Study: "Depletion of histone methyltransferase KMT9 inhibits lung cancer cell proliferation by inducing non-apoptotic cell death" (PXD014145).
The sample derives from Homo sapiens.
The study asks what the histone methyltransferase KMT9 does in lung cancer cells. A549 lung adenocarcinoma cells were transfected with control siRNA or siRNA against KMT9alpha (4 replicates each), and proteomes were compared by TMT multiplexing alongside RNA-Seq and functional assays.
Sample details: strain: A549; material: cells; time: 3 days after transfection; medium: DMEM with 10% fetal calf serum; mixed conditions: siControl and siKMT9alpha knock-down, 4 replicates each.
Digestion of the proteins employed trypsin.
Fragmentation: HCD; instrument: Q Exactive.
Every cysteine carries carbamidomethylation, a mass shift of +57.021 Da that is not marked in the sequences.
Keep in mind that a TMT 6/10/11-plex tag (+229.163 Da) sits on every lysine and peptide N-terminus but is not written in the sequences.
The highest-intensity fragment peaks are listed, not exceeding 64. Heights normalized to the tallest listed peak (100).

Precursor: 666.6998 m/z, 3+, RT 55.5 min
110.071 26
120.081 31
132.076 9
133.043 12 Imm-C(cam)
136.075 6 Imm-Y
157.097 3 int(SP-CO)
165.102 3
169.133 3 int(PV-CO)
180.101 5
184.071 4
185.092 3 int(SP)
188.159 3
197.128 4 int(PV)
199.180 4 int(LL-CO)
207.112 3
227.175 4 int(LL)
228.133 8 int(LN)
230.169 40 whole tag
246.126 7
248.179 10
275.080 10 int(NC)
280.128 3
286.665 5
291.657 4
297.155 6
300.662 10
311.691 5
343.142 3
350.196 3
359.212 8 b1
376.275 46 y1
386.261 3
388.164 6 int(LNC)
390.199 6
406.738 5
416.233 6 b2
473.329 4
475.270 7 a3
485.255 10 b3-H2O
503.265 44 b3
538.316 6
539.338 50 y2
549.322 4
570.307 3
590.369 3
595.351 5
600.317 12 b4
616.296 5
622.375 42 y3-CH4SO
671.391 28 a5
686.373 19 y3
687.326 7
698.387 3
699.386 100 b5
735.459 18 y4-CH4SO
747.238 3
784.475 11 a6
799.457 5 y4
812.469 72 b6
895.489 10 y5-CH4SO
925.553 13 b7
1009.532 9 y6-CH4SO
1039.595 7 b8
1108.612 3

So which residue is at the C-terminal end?
That is lysine (K).

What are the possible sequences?
EGSPVLLNCLM(+15.99)YK [secure]

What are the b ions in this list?
b1, b2, b3, b4, b5, b6, b7 and b8.

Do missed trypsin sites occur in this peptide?
None.

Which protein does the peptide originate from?
Dolichyl-diphosphooligosaccharide--protein glycosyltransferase subunit STT3A (STT3A, P46977), residues 629 to 641.